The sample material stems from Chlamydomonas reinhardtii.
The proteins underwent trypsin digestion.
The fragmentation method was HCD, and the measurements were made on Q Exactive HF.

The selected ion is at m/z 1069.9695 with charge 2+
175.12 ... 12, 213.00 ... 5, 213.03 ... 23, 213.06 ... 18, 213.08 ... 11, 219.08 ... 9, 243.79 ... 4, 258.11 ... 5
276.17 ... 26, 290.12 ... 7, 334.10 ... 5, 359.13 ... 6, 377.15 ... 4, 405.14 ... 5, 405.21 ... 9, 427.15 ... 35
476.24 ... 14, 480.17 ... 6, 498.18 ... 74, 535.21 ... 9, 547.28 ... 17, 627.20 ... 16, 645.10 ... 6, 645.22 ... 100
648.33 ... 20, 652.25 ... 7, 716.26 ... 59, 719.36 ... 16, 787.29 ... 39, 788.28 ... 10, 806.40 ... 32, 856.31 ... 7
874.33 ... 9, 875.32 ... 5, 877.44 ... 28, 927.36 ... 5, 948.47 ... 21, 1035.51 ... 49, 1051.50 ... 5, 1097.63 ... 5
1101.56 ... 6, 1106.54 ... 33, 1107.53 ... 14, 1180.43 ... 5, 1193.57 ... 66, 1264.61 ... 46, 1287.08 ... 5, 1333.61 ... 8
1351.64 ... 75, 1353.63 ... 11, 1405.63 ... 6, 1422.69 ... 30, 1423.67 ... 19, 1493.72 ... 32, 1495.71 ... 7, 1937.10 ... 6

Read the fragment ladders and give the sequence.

The precursor at m/z 1069.9695, charge 2+, has a neutral mass of 2137.924 Da.

Starting from water plus a proton (19.018), the y series reads from the C-terminus:
y1 175.12: +156.10 = R
y2 276.17: +101.05 = T
y3 405.21: +129.04 = E
y4 476.24: +71.03 = A
y5 547.28: +71.04 = A
y6 648.33: +101.05 = T
y7 719.36: +71.03 = A
y8 806.40: +87.04 = S
y9 877.44: +71.04 = A
y10 948.47: +71.03 = A
y11 1035.51: +87.04 = S
y12 1106.54: +71.03 = A
y13 1193.57: +87.03 = S
y14 1264.61: +71.04 = A
y15 1351.64: +87.03 = S
y16 1422.69: +71.05 = A
y17 1493.72: +71.03 = A
From the final y ion to the whole peptide (MH+): 645.21 = an unread stretch

Result: {645.21}AASASASAASATAAETR, incomplete where a mass is shown.

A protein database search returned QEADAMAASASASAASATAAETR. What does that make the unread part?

645.21 Da is QEADAM, whose residues add up to 645.243.
Calculated mass 2137.955 Da; observed 2137.924 Da.

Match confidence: very likely
Fragment annotation:
- 175.12: y1
- 258.11: b2
- 276.17: y2
- 405.21: y3
- 427.15: b4-NH3
- 476.24: y4
- 498.18: b5-NH3
- 547.28: y5
- 648.33: y6
- 719.36: y7
- 806.40: y8
- 877.44: y9
- 948.47: y10
- 1035.51: y11
- 1106.54: y12
- 1193.57: y13
- 1264.61: y14
- 1351.64: y15
- 1422.69: y16
- 1493.72: y17